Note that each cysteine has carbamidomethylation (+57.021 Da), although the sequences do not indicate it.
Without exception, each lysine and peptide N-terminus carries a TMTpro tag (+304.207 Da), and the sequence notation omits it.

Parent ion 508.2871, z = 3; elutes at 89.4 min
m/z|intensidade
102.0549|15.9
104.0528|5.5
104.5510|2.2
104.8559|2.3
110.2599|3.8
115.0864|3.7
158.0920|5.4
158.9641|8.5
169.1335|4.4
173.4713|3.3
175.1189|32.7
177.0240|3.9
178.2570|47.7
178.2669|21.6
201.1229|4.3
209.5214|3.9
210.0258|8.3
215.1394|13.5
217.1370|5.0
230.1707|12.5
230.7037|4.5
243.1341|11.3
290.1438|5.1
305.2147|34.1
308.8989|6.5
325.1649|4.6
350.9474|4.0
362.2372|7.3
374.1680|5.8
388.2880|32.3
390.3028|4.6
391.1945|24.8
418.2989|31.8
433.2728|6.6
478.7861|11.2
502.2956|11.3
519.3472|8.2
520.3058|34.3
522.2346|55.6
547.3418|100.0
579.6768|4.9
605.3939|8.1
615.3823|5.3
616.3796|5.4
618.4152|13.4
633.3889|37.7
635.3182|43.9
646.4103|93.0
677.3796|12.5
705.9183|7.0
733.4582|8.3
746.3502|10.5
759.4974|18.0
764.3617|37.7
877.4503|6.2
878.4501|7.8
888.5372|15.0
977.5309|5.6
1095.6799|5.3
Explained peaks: imm(E) = 102.0549 | imm(M) = 104.0528 | y1-NH3 = 158.0920 | y1 = 175.1189 | int IE-CO = 215.1394 | int IE = 243.1341 | y2 = 290.1438 | whole tag = 305.2147 | y3-NH3 = 374.1680 | a1 = 390.3028 | y3 = 391.1945 | b1 = 418.2989 | a2 = 519.3472 | y4 = 522.2346 | b2 = 547.3418 | a3 = 618.4152 | y5 = 635.3182 | b3 = 646.4103 | y6-H2O = 746.3502 | b4 = 759.4974 | y6 = 764.3617 | y7 = 877.4503 | b5 = 888.5372
Suggested sequence: IEVIEIMTDR [99%]
Calculated monoisotopic mass: 1521.8397 Da; Error: -0.2 ppm; Intensity explained: 62%; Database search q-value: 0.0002; Order not fixed by the main ion series: none

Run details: The analysed material came from Mus musculus. The sample: material: heart. The peptides result from digestion with trypsin. The fragmentation method was HCD, and the measurements were made on Orbitrap Fusion Lumos.